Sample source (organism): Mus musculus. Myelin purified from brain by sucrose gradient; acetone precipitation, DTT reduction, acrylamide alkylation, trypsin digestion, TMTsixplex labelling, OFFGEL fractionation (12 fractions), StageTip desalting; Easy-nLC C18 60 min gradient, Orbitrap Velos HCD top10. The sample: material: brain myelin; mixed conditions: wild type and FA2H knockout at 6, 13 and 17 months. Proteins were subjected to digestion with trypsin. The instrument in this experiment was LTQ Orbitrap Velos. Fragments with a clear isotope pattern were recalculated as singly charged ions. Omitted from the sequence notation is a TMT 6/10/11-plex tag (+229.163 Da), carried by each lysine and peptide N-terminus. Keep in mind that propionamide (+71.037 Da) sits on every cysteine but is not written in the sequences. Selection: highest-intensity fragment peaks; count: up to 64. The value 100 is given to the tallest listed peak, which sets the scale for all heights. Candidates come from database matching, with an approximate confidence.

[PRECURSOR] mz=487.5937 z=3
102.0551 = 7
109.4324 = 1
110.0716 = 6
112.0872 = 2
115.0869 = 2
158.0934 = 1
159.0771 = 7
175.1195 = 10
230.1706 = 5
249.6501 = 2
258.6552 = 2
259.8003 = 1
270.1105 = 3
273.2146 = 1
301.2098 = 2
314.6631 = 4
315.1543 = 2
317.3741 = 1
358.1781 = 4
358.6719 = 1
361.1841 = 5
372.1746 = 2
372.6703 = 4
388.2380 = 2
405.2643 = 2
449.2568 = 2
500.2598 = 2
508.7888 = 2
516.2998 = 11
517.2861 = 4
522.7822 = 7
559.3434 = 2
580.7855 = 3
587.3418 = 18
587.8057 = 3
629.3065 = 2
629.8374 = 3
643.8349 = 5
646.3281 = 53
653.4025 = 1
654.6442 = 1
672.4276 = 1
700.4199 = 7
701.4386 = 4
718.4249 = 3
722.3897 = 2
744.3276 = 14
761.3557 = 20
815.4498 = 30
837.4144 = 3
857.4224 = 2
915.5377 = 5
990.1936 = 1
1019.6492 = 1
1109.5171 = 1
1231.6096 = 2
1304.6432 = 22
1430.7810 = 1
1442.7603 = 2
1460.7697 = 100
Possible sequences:
1. ASQALN[Deamidated]ERGER, 99%
Modifications: deamidation on N6
Mass error: +0.7 ppm
Matched intensity: 76%
Taxon: Mus musculus
Observed mass: 1459.759 Da
Stretches of unproven order: G9-E10
Peaks accounted for:
102.0551,immonium E
112.0872,immonium R-NH3
158.0934,y1-NH3
175.1195,y1
230.1706,whole tag
273.2146,a1
301.2098,b1
314.6631,y5-H2O 2+
315.1543,y5-NH3 2+
361.1841,y3
372.1746,y6-H2O 2+
372.6703,y6-NH3 2+
388.2380,b2
500.2598,y4-NH3
516.2998,b3
517.2861,y4
559.3434,a4
580.7855,y10 2+
587.3418,b4
629.3065,y5-NH3
643.8349,b10 2+
646.3281,y5
672.4276,a5
700.4199,b5
744.3276,y6-NH3
761.3557,y6
815.4498,b6
1460.7697,precursor